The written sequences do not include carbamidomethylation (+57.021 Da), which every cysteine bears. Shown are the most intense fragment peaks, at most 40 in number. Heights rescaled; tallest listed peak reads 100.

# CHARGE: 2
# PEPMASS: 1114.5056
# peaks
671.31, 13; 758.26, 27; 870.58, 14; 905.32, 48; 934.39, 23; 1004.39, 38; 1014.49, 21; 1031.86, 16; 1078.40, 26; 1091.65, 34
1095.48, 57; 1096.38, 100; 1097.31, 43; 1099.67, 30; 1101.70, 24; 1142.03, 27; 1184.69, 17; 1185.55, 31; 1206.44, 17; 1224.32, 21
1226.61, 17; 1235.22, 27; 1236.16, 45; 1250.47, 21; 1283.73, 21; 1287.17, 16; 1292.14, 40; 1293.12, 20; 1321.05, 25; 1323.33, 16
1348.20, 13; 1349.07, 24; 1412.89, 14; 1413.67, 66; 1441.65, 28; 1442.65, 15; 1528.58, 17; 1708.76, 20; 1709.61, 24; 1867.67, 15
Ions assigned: y6 671.31, y7 +S 758.26, y8 +F 905.32, y9 +V 1004.39, y11 +FV 1250.47, y12 +Y 1413.67, y13 +D 1528.58, y16 +PEL 1867.67, y16++ 934.39, y17++ +C 1014.49, b10 1224.32, b10-H2O 1206.44
Likeliest peptide: EACPELDYFVVFSSVSCGR(+6.02) - confident
Modifications: a heavy SILAC label on R19 | Chemical formula: C91[13C]6H144N24O32S2 | Theoretical neutral mass: 2227.0021 Da | Explained intensity: 29% | Backbone bonds with an ion: 9 of 18 | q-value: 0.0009 | Protein's organism: Homo sapiens | Measured neutral mass: 2226.997 Da | Order not shown by the fragments: E1-A2, P4-L6, F9-V10, S14-R19

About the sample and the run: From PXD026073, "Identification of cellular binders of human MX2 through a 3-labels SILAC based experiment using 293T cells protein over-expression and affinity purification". organism=Homo sapiens. Conditions of this sample: strain: 293T; material: cell lysate; extract: streptavidin affinity purification. Digest: trypsin. The experiment used LTQ Orbitrap Velos as its mass spectrometer. Expect fragment mass errors of up to 0.5 m/z.